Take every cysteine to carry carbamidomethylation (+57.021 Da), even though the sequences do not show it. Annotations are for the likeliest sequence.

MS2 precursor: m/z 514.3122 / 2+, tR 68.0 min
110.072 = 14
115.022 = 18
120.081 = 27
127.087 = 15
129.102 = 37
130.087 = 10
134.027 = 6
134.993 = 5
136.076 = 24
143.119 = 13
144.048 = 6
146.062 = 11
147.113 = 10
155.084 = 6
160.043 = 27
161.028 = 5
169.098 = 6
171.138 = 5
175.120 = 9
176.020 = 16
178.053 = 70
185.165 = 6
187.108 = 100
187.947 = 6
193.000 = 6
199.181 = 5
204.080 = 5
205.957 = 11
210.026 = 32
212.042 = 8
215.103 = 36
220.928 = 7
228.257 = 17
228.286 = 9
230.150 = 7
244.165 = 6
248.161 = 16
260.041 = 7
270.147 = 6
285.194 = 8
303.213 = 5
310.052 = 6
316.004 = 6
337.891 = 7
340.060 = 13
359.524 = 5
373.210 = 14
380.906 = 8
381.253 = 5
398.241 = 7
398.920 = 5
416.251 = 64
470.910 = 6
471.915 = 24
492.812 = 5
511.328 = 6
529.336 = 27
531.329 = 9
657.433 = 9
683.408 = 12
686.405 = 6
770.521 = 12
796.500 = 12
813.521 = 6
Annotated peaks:
ion	m/z
y1 +K	147.113
y2 +T	248.161
y4 +PA	416.251
y5 +L	529.336
y7 +LK(carb)	813.521
b2 +DV	215.103
y1-H2O	129.102
y1-NH3	130.087
y2-H2O	230.150
y4-H2O	398.241
y5-H2O	511.328
y6-NH3	683.408
y7-NH3	796.500
a2	187.108
PAT internal	270.147
Candidate sequences:
- DVLK(carb)LPATK (confidence 0.85)
Elemental formula: C46H82N12O14 | Calculated monoisotopic mass: 1026.6073 Da | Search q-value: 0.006 | Residues whose order the peaks leave open: D1-V2, L3-K4, P6-A7

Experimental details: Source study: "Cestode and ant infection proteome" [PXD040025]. Sample: Temnothorax nylanderi. Digested with trypsin. Instrument and fragmentation method: Q Exactive HF, HCD.